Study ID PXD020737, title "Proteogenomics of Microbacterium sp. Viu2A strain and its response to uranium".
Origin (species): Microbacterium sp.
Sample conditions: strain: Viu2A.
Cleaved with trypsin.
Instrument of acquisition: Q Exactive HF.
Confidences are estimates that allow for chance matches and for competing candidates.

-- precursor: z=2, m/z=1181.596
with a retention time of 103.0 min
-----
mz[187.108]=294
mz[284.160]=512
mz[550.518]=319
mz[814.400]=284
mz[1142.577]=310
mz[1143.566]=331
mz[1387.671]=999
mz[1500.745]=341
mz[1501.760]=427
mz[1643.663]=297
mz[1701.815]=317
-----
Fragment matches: 1142.577: y10 | 1387.671: y13 | 1500.745: y14 | 1501.760: y14+i
Suggested sequence: GIEAAGYTVLGTSPEAIDLAEER
Confidence: 0.60
Competing matches: another sequence or form, 0.40